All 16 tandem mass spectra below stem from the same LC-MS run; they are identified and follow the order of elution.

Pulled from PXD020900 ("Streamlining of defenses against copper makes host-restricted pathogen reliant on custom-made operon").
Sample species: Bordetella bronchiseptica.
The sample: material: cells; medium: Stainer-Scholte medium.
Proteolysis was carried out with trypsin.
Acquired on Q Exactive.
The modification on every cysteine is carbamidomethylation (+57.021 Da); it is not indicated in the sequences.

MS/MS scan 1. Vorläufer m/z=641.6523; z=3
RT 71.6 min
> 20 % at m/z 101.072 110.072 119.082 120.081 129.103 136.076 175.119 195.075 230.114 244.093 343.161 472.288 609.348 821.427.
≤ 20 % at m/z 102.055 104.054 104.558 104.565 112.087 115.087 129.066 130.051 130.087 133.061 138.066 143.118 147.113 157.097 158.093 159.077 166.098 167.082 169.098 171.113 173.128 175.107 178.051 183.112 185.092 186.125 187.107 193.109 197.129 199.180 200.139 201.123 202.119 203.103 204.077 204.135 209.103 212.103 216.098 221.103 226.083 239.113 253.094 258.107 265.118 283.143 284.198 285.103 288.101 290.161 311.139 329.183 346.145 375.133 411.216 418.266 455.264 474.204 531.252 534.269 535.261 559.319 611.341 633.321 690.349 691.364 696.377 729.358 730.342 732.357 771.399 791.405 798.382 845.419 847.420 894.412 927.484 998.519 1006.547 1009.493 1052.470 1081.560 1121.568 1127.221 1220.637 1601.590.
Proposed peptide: TQVDQMVDGKPDHPVTR
Reliability: 99%
PTMs: none
Calculated monoisotopic mass: 1921.9316 Da
Precursor mass error: +1.8 ppm
Cleavages seen: 9 of 16
From protein: Squalene synthase HpnD (hpnD, A0ABR4R8L0)
Neutral mass: 1921.935 Da
Residues the ladder does not order: T1-Q2, D4-M6, G9-K10, P11-D12, P14-T16
Marked peaks:
101.072,imm Q
104.054,imm M
110.072,imm H
112.087,imm R-NH3
158.093,y1-NH3
175.119,y1
202.119,a2
212.103,b2-H2O
230.114,b2
329.183,b3
343.161,internal-QVD
346.145,internal-MVD
375.133,internal-DQM
411.216,y7^2+
455.264,y4-NH3
472.288,y4
474.204,internal-VDQM
609.348,y5
821.427,y7
847.420,y15^2+
1006.547,y9
1121.568,y10
1220.637,y11

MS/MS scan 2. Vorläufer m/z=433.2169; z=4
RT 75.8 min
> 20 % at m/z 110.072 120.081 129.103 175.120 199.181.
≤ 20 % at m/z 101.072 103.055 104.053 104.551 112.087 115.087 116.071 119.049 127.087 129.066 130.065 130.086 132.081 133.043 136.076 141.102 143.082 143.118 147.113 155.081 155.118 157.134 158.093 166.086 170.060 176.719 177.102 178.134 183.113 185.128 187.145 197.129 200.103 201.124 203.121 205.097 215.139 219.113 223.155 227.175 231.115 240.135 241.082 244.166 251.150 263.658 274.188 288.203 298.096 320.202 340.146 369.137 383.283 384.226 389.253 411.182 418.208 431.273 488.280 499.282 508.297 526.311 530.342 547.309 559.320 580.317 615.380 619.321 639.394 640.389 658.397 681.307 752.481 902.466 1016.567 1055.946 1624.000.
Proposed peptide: FGAAACHIEDQVGAKR
Reliability: 90%
PTMs: only the fixed ones
Calculated monoisotopic mass: 1728.8366 Da
Precursor mass error: +1.1 ppm
Cleavages seen: 7 of 15
From protein: 2-methylisocitrate lyase (prpB, A0ABR4RKH4)
Neutral mass: 1728.838 Da
Residues the ladder does not order: F1-G2, C6-I8, E9-D10, G13-K15
Marked peaks:
101.072,imm Q
110.072,imm H
112.087,imm R-NH3
120.081,imm F
133.043,imm C(cam)
158.093,y1-NH3
175.120,y1
177.102,a2
200.103,internal-GAA
205.097,b2
411.182,internal-CHI
418.208,b5
431.273,y4
499.282,y9-H2O^2+
530.342,y5
658.397,y6
902.466,y8

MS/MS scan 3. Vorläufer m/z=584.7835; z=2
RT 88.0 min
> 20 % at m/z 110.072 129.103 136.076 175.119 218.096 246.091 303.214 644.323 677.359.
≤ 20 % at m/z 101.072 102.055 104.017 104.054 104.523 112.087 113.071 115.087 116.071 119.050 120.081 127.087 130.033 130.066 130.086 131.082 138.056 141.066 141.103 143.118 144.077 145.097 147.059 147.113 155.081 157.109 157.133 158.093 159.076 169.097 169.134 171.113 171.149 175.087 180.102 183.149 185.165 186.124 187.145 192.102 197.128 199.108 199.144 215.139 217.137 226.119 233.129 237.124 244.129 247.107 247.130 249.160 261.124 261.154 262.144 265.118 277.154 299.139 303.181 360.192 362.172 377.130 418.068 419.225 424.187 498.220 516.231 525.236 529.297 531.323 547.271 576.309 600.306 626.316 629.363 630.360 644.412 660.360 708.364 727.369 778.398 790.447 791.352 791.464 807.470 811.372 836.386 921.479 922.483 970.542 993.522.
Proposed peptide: YTIM[+15.9949]PPTSDK
Reliability: 99%
PTMs: oxidation on M4
Calculated monoisotopic mass: 1167.5482 Da
Precursor mass error: +3.7 ppm
Cleavages seen: 5 of 9
From protein: Fe2+ transport protein (L490_3413, A0ABR4RE91)
Neutral mass: 1167.552 Da
Residues the ladder does not order: Y1-T2, P6-D9
Marked peaks:
104.054,imm M
129.103,y1-H2O
130.086,y1-NH3
136.076,imm Y
147.113,y1
237.124,a2
244.129,y2-H2O
247.107,b2-H2O
265.118,b2
360.192,b3-H2O
498.220,internal-PPTSD
525.236,b4
547.271,y5
626.316,y6-H2O
644.323,y6
791.352,y7
Probable second peptide in the scan: TPYYLIDKR [z=2] - y1 175.119, b2 199.108, y2 303.214, b3 362.172, y4 531.323, y5 644.412, y6 807.470

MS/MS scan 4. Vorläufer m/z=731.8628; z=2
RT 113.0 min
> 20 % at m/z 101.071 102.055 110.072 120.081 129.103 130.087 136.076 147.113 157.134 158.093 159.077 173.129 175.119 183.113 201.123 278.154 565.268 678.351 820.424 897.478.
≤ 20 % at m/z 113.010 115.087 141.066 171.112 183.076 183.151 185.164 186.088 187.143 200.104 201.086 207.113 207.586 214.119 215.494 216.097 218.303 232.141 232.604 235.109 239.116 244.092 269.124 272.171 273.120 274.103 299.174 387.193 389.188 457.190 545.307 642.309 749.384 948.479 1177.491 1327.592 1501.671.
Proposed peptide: LSADQQAALSAEMK
Reliability: 99%
PTMs: none
Calculated monoisotopic mass: 1461.7133 Da
Precursor mass error: -1.6 ppm
Cleavages seen: 9 of 13
From protein: ABC transporter, substrate-binding protein, family 7 (L490_0449, A0ABR4R6V2)
Neutral mass: 1461.711 Da
Residues the ladder does not order: L1-S2, A3-D4, S10-E12
Marked peaks:
101.071,imm Q
102.055,imm E
129.103,y1-H2O
130.087,y1-NH3
147.113,y1
173.129,a2
183.113,b2-H2O
201.123,b2
274.103,internal-SAD
278.154,y2
387.193,b4
389.188,y3-H2O
565.268,y5
678.351,y6
749.384,y7
820.424,y8
948.479,y9

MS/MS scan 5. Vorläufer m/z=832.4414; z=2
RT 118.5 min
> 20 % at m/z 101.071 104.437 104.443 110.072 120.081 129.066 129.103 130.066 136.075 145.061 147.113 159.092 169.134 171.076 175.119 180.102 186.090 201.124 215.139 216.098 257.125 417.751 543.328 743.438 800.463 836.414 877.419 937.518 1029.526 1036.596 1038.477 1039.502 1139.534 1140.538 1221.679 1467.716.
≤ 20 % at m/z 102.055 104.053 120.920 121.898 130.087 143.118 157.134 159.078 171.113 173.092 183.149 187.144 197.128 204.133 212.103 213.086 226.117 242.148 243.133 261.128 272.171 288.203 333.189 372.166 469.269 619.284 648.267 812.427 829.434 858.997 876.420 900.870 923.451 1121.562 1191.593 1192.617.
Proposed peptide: AGQWGQVHGSIPLGTR
Reliability: 90%
PTMs: none
Calculated monoisotopic mass: 1662.8590 Da
Precursor mass error: +5.5 ppm
Cleavages seen: 10 of 15
From protein: D-isomer specific 2-hydroxyacid dehydrogenase (BB1992, A0A0H3LL21)
Neutral mass: 1662.868 Da
Residues the ladder does not order: A1-G2, G5-Q6, S10-I11, P12-L13, G14-T15
Marked peaks:
101.071,a2
110.072,imm H
129.066,b2
159.092,imm W
175.119,y1
257.125,b3
333.189,y3
372.166,internal-GQW
469.269,y9^2+
543.328,y5
743.438,y7
800.463,y8
937.518,y9
1036.596,y10
1121.562,b11
1221.679,y12

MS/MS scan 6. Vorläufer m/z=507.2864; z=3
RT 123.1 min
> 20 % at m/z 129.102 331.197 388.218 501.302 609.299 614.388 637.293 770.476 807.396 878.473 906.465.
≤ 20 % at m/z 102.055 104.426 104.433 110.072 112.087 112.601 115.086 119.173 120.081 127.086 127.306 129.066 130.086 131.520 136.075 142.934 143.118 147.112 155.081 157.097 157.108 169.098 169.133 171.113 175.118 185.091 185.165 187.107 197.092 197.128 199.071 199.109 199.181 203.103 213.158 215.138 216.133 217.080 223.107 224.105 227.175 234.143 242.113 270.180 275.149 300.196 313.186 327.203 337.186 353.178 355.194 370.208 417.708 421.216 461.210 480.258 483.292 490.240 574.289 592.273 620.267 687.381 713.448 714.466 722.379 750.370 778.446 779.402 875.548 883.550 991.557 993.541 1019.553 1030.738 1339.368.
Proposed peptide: RYTSEIGVIIGPSK
Reliability: 99%
PTMs: none
Calculated monoisotopic mass: 1518.8406 Da
Precursor mass error: -2.1 ppm
Cleavages seen: 10 of 13
From protein: Glutamate dehydrogenase (gdhA, A0ABR4RHF3)
Neutral mass: 1518.837 Da
Residues the ladder does not order: R1-T3, S4-E5
Marked peaks:
102.055,imm E
112.087,imm R-NH3
127.086,internal-GP-CO
129.102,y1-H2O
130.086,y1-NH3
136.075,imm Y
143.118,internal-IG-CO
147.112,y1
155.081,internal-GP
157.097,y3-H2O^2+
171.113,internal-IG
185.091,internal-PS
185.165,internal-VI-CO
199.071,internal-SE-H2O
199.181,internal-II-CO
213.158,internal-VI
216.133,y2-H2O
217.080,internal-SE
224.105,internal-GPS-H2O
227.175,internal-II
234.143,y2
242.113,internal-GPS
270.180,internal-IGV
313.186,y3-H2O
331.197,y3
355.194,internal-IGPS
370.208,y4-H2O
388.218,y4
421.216,b3
483.292,y5-H2O
490.240,b4-H2O
501.302,y5
609.299,a5
614.388,y6
620.267,b5-NH3
637.293,b5
687.381,b13^2+
713.448,y7
722.379,a6
750.370,b6
770.476,y8
779.402,a7
807.396,b7
878.473,a8
883.550,y9
906.465,b8
991.557,a9
1019.553,b9

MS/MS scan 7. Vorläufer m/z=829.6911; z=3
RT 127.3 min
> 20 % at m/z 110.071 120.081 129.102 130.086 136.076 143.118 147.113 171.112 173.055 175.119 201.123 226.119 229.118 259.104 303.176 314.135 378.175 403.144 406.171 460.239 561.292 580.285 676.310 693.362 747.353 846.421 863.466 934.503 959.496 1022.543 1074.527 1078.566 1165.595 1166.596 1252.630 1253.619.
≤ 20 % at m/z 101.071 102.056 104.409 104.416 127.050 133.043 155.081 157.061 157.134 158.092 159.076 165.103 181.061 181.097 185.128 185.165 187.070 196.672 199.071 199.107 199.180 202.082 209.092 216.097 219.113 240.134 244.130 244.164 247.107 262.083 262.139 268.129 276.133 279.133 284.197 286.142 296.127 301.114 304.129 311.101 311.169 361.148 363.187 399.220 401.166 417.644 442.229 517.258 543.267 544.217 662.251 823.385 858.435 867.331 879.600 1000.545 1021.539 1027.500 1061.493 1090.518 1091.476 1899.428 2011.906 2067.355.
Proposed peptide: GDLDNM[+15.9949]YCDANKDLVADTPTDK
Reliability: 99%
PTMs: oxidation on M6
Calculated monoisotopic mass: 2486.0577 Da
Precursor mass error: -2.5 ppm
Cleavages seen: 14 of 21
From protein: Phosphate/phosphite/phosphonate ABC transporter, periplasmic binding protein (phnD, A0ABR4RJL3)
Neutral mass: 2486.051 Da
Residues the ladder does not order: G1-D2, N5-M6, Y7-K12
Marked peaks:
129.102,y1-H2O
130.086,y1-NH3
133.043,imm C(cam)
136.076,imm Y
147.113,y1
173.055,b2
244.130,y2-H2O
262.139,y2
268.129,b3-H2O
284.197,internal-LVA
286.142,b3
296.127,internal-DTP-H2O
301.114,internal-DAN
314.135,internal-DTP
363.187,y3
401.166,b4
442.229,y4-H2O
460.239,y4
561.292,y5
662.251,b6
676.310,y6
747.353,y7
846.421,y8
959.496,y9
1074.527,y10

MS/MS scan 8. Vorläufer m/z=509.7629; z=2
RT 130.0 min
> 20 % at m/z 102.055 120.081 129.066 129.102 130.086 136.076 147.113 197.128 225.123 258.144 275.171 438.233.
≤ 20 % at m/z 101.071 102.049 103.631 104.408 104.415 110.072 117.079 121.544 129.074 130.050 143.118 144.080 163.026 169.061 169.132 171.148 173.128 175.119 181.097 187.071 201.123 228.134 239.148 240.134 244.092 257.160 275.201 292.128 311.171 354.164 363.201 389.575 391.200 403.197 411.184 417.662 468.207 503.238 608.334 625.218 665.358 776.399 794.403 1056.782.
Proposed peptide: [-17.0265]-QIEGGLYQK
Reliability: 99%
PTMs: cyclisation to pyroglutamate on the N-terminus
Calculated monoisotopic mass: 1017.5131 Da
Precursor mass error: -1.8 ppm
Cleavages seen: 7 of 8
From protein: Putrescine-binding periplasmic protein (L490_3270, A0ABR4RJ87)
Neutral mass: 1017.511 Da
Residues the ladder does not order: Q1-I2
Marked peaks:
101.071,imm Q
102.055,imm E
129.102,y1-H2O
130.086,y1-NH3
136.076,imm Y
147.113,y1
169.061,internal-EG-H2O
187.071,internal-EG
197.128,a2
225.123,b2
228.134,internal-GGL
244.092,internal-EGG
257.160,y2-H2O
258.144,y2-NH3
275.171,y2
292.128,internal-YQ
354.164,b3
411.184,b4
438.233,y3
468.207,b5
608.334,y5
665.358,y6
776.399,y7-H2O
794.403,y7

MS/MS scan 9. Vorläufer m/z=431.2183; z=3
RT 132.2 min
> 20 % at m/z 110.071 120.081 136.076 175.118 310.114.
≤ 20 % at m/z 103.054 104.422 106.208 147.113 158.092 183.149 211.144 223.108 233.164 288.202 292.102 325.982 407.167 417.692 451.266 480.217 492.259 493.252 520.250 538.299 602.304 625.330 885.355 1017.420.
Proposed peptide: DGHPLFSSYIR
Reliability: 99%
PTMs: none
Calculated monoisotopic mass: 1290.6357 Da
Precursor mass error: -2.0 ppm
Cleavages seen: 8 of 10
From protein: CTP synthase (pyrG, Q7WD72)
Neutral mass: 1290.633 Da
Residues the ladder does not order: D1-H3
Marked peaks:
110.071,imm H
120.081,imm F
136.076,imm Y
158.092,y1-NH3
175.118,y1
183.149,internal-PL-CO
211.144,internal-PL
288.202,y2
292.102,b3-H2O
310.114,b3
407.167,b4
451.266,y3
492.259,a5
520.250,b5
538.299,y4
625.330,y5

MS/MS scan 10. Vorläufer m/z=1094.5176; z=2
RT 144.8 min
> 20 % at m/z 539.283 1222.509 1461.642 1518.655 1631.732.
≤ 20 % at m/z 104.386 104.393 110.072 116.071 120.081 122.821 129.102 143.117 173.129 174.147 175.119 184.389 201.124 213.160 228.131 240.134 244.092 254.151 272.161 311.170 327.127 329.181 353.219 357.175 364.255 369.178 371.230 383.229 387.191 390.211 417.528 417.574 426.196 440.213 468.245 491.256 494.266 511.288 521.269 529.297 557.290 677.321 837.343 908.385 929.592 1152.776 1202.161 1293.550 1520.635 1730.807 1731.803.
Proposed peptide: ADGITVLGPAAGEQACGETGTGR
Reliability: 99%
PTMs: only the fixed ones
Calculated monoisotopic mass: 2187.0226 Da
Precursor mass error: -0.9 ppm
Cleavages seen: 14 of 22
From protein: Coenzyme A biosynthesis bifunctional protein CoaBC (dfp, A0A0H3LMN9)
Neutral mass: 2187.021 Da
Residues the ladder does not order: A1-G3, P9-A10, G12-Q14, G17-E18, G20-G22
Marked peaks:
173.129,internal-TV-CO
175.119,y1
201.124,internal-TV
213.160,internal-VL
240.134,internal-PAA
244.092,b3
254.151,internal-GIT-H2O
272.161,internal-GIT
329.181,a4
357.175,b4
371.230,internal-GITV
390.211,y4
426.196,internal-PAAGE
440.213,b5-H2O
491.256,y5
529.297,a6
539.283,b6-H2O
557.290,b6
677.321,y7
837.343,y8
908.385,y9
1222.509,y12
1293.550,y13
1461.642,y15
1518.655,y16
1631.732,y17
1730.807,y18
1731.803,y18 iso1

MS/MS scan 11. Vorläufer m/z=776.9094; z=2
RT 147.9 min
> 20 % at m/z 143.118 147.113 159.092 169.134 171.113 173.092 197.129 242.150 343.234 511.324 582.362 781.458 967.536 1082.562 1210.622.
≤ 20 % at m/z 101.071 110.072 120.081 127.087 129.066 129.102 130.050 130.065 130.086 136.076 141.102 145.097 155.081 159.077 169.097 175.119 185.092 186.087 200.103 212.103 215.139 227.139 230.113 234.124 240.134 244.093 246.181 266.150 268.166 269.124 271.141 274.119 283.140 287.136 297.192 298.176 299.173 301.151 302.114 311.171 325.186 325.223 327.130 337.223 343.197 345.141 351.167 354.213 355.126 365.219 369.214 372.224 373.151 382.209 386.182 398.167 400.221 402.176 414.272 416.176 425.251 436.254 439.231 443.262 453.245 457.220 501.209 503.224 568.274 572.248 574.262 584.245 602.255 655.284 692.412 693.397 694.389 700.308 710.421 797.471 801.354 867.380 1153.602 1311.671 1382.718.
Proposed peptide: GLATGADWAQAPAPVK
Reliability: 99%
PTMs: none
Calculated monoisotopic mass: 1551.8045 Da
Precursor mass error: -0.2 ppm
Cleavages seen: 14 of 15
From protein: Leucine--tRNA ligase (leuS, Q7WH33)
Neutral mass: 1551.804 Da
Residues the ladder does not order: G1-L2
Marked peaks:
101.071,imm Q
129.066,internal-GA
129.102,y1-H2O
130.086,y1-NH3
141.102,internal-AP-CO
143.118,a2
145.097,internal-AT-CO
147.113,y1
155.081,internal-AT-H2O
159.077,internal-TG
159.092,imm W
169.097,internal-AP
169.134,internal-PV-CO
171.113,b2
173.092,internal-AT
197.129,internal-PV
200.103,internal-AQ
212.103,internal-ATG-H2O
230.113,internal-ATG
240.134,internal-APA
242.150,b3
244.093,internal-GAD
246.181,y2
266.150,internal-PAP
268.166,internal-APV
271.141,internal-AQA
274.119,internal-DW-CO
301.151,internal-ATGA
302.114,internal-DW
325.186,b4-H2O
325.223,y3-H2O
343.197,b4
343.234,y3
345.141,internal-TGAD
365.219,internal-PAPV
372.224,a5
373.151,internal-ADW
382.209,b5-H2O
386.182,internal-WAQ
400.221,b5
414.272,y4
453.245,b6-H2O
457.220,internal-WAQA
501.209,internal-DWAQ
511.324,y5
568.274,b7-H2O
582.362,y6
693.397,y7-NH3
710.421,y7
781.458,y8
967.536,y9
1082.562,y10
1153.602,y11
1210.622,y12
1311.671,y13
1382.718,y14

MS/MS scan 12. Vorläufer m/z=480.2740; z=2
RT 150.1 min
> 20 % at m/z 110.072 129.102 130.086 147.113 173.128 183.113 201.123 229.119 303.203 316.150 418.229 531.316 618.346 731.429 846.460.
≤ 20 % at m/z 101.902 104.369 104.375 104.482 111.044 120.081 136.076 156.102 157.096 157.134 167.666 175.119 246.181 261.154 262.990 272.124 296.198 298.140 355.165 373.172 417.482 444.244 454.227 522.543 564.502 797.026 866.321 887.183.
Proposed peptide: LDLSLDGVK
Reliability: 99%
PTMs: none
Calculated monoisotopic mass: 958.5335 Da
Precursor mass error: -0.1 ppm
Cleavages seen: 8 of 8
From protein: Dihydrofolate synthase/folylpolyglutamate synthase (folC, A0ABR4RHE8)
Neutral mass: 958.533 Da
Residues the ladder does not order: none
Marked peaks:
129.102,y1-H2O
130.086,y1-NH3
147.113,y1
157.096,internal-GV
201.123,a2
229.119,b2
246.181,y2
272.124,internal-DGV
298.140,internal-DLS-H2O
303.203,y3
316.150,internal-DLS
373.172,internal-SLDG
418.229,y4
531.316,y5
618.346,y6
731.429,y7
846.460,y8

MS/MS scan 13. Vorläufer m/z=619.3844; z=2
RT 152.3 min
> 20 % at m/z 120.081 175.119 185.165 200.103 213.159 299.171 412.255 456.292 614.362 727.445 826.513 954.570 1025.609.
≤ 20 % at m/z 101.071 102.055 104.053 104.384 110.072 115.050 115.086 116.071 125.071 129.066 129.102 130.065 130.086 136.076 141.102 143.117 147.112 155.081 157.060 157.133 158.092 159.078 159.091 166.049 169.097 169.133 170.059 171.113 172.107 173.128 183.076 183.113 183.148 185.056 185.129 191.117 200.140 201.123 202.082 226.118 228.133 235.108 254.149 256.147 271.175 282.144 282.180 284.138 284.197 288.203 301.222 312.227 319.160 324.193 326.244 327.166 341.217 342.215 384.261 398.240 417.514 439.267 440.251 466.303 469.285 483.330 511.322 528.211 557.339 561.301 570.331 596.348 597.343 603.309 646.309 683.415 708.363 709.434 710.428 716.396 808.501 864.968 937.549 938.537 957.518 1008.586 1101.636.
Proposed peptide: IVAQVLGTPALR
Reliability: 99%
PTMs: none
Calculated monoisotopic mass: 1236.7554 Da
Precursor mass error: -0.9 ppm
Cleavages seen: 9 of 11
From protein: Aromatic-amino-acid transaminase TyrB (tyrB, A0ABR4RGW2)
Neutral mass: 1236.754 Da
Residues the ladder does not order: I1-V2, P9-A10
Marked peaks:
101.071,imm Q
141.102,internal-PA-CO
143.117,internal-VA-CO
157.133,internal-AL-CO
158.092,y1-NH3
159.078,internal-GT
169.097,internal-PA
171.113,internal-VA
172.107,internal-AQ-CO
175.119,y1
185.129,internal-AL
185.165,a2
200.103,internal-AQ
200.140,internal-QV-CO
213.159,b2
228.133,internal-QV
271.175,y2-NH3
282.180,internal-PAL
284.197,b3
288.203,y2
299.171,y6-NH3^2+
327.166,internal-GTPA
341.217,internal-QVL
342.215,y3-NH3
384.261,a4
398.240,internal-VAQV
412.255,b4
439.267,y4-NH3
456.292,y4
483.330,a5
511.322,b5
557.339,y5
596.348,y6-H2O
614.362,y6
709.434,y7-H2O
727.445,y7
808.501,y8-H2O
826.513,y8
937.549,y9-NH3
954.570,y9
1008.586,y10-NH3
1025.609,y10

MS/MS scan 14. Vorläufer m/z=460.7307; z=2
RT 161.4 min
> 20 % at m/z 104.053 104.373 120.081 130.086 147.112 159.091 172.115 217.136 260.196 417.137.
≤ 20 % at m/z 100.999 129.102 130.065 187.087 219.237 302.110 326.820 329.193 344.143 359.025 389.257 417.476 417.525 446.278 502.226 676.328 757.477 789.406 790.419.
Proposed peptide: MLDDWLK
Reliability: 99%
PTMs: none
Calculated monoisotopic mass: 919.4473 Da
Precursor mass error: -0.5 ppm
Cleavages seen: 5 of 6
From protein: ABC transporter, substrate-binding protein, family 7 (L490_2801, A0ABR4RL34)
Neutral mass: 919.447 Da
Residues the ladder does not order: none
Marked peaks:
104.053,imm M
129.102,y1-H2O
130.086,y1-NH3
147.112,y1
159.091,imm W
217.136,a2
260.196,y2
302.110,internal-DW
344.143,internal-LDD
417.137,internal-DDW
446.278,y3
676.328,y5
789.406,y6

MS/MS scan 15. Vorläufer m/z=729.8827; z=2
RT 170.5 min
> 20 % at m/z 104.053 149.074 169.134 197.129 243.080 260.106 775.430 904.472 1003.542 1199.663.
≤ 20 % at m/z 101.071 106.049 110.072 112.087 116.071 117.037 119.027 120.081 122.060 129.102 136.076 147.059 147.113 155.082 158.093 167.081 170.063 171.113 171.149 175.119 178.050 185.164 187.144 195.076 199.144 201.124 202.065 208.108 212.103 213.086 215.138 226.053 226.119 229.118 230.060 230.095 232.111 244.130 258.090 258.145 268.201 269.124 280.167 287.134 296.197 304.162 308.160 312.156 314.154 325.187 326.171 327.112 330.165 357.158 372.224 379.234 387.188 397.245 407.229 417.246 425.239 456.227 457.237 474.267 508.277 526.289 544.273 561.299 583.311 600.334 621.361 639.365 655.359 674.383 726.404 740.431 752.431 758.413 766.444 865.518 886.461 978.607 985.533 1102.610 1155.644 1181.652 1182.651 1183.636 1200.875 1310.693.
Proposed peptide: MQPVVETLSGLER
Reliability: 99%
PTMs: none
Calculated monoisotopic mass: 1457.7548 Da
Precursor mass error: -2.7 ppm
Cleavages seen: 11 of 12
From protein: Trigger factor (tig, Q7WK84)
Neutral mass: 1457.751 Da
Residues the ladder does not order: M1-Q2
Marked peaks:
101.071,imm Q
104.053,imm M
112.087,imm R-NH3
158.093,y1-NH3
169.134,internal-PV-CO
171.113,internal-GL
171.149,internal-VV-CO
175.119,y1
187.144,internal-TL-CO
197.129,internal-PV
199.144,internal-VV
201.124,internal-LS
215.138,internal-TL
226.119,internal-QP
229.118,internal-VE
232.111,a2
243.080,b2-NH3
258.145,internal-LSG
260.106,b2
287.134,y2-NH3
296.197,internal-PVV
304.162,y2
312.156,internal-VET-H2O
325.187,internal-QPV
330.165,internal-VET
357.158,b3
387.188,internal-SGLE
417.246,y3
425.239,internal-PVVE
456.227,b4
457.237,y4-NH3
474.267,y4
526.289,internal-PVVET
544.273,y5-NH3
561.299,y5
600.334,y11^2+
655.359,y12-H2O^2+
674.383,y6
775.430,y7
886.461,y8-H2O
904.472,y8
985.533,y9-H2O
1003.542,y9
1102.610,y10
1181.652,y11-H2O
1199.663,y11
1310.693,y12-NH3
Probable second peptide in the scan: LVGAKPDAILIAGAGTPSALPQK [z=3] - y1 147.113, y3 372.224, y7 740.431, b8 752.431, b9 865.518

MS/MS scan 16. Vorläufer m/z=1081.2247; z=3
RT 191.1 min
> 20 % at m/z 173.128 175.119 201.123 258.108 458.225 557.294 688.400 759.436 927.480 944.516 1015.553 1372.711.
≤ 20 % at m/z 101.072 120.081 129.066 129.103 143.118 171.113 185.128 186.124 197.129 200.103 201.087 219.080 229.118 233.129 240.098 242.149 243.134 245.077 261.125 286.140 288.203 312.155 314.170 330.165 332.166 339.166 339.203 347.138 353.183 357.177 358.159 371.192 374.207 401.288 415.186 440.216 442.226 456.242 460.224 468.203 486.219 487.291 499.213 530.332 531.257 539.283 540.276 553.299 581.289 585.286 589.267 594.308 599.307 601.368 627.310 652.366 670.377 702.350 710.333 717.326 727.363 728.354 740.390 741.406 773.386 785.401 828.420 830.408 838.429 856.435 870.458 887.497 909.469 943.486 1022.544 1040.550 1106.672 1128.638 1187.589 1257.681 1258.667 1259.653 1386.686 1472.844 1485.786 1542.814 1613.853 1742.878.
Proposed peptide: TVEQVLDAALM[+15.9949]AQLEAGLDELAGQASAELLR
Reliability: 99%
PTMs: oxidation on M11
Calculated monoisotopic mass: 3240.6548 Da
Precursor mass error: -0.8 ppm
Cleavages seen: 27 of 30
From protein: Hydantoinase B/oxoprolinase (L490_2794, A0ABR4RJK1)
Neutral mass: 3240.652 Da
Residues the ladder does not order: T1-V2, L10-M11, A12-Q13
Marked peaks:
101.072,imm Q
129.066,internal-AG
143.118,internal-GL-CO
171.113,internal-GL
173.128,a2
175.119,y1
185.128,internal-AL
200.103,internal-AQ
201.087,internal-EA
201.123,b2
219.080,internal-M[+15.9949]A
229.118,internal-VE
240.098,internal-EQ-H2O
242.149,internal-QL
243.134,internal-LE
245.077,internal-DE
258.108,internal-EQ
261.125,internal-LM[+15.9949]
286.140,internal-GLD
288.203,y2
312.155,b3-H2O
314.170,internal-LEA
330.165,b3
332.166,internal-ALM[+15.9949]
339.166,internal-VEQ-H2O
347.138,internal-M[+15.9949]AQ
353.183,internal-QLE-H2O
357.177,internal-VEQ
358.159,internal-LDE
371.192,internal-QLE
401.288,y3
415.186,internal-GLDE
440.216,b4-H2O
458.225,b4
460.224,internal-LM[+15.9949]AQ
530.332,y4
539.283,b5-H2O
557.294,b5
601.368,y5
652.366,b6-H2O
670.377,b6
688.400,y6
759.436,y7
785.401,b7
838.429,b8-H2O
856.435,b8
887.497,y8
909.469,b9-H2O
927.480,b9
944.516,y9
1015.553,y10
1022.544,b10-H2O
1128.638,y11
1187.589,b11
1257.681,y12
1372.711,y13
1386.686,b13
1485.786,y14
1542.814,y15
1613.853,y16
1742.878,y17